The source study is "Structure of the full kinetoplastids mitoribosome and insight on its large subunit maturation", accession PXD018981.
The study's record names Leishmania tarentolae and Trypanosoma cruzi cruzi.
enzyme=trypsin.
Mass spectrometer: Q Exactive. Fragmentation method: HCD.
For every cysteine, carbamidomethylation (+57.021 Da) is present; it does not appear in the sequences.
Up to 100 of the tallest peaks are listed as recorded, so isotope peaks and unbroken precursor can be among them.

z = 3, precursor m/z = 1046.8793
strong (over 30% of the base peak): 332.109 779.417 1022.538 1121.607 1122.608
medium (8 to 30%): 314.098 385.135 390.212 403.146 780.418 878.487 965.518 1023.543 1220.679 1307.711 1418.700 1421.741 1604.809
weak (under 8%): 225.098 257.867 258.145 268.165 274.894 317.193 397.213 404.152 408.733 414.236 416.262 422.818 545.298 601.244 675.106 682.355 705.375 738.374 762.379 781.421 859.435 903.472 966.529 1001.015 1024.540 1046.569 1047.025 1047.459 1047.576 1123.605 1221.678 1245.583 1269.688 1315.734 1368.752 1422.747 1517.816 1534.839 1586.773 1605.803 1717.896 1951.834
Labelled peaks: {"317.193": "y3", "416.262": "y4", "545.298": "y5", "682.355": "y6", "779.417": "y7", "390.212": "y7^2", "878.487": "y8", "965.518": "y9", "1022.538": "y10", "1121.607": "y11", "1220.679": "y12", "1307.711": "y13", "1421.741": "y14", "1534.839": "y15", "1269.688": "y24^2", "1368.752": "y26^2", "332.109": "b3", "403.146": "b4", "601.244": "b6", "1418.700": "b13", "1604.809": "b15", "1717.896": "b16", "859.435": "b16^2", "762.379": "y7-NH3", "1517.816": "y15-NH3", "314.098": "b3-H2O", "385.135": "b4-H2O", "1586.773": "b15-H2O", "1001.015": "b19-NH3^2", "414.236": "SVLN internal", "404.152": "b4 13C", "780.418": "y7 13C", "781.421": "y7 13C2", "966.529": "y9 13C", "1023.543": "y10 13C", "1024.540": "y10 13C2", "1122.608": "y11 13C", "1123.605": "y11 13C2", "1221.678": "y12 13C", "1422.747": "y14 13C", "1605.803": "b15 13C"}
Assignment: DSEAPTPTQQHILSVLNSVVGSVPHEVAAR
Certainty: 99%
Other candidates: none
Elemental formula: C135H220N40O46; Theoretical neutral mass: 3137.6105 Da; Explained intensity: 88%; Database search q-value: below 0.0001; From protein: Uncharacterized protein (LtaPh_2716000, A0A640KLB1); Location: 216-245; Measured neutral mass: 3137.616 Da; Order not shown by the fragments: D1-E3, P5-T6, P7-L13, S14-V15, A28-R30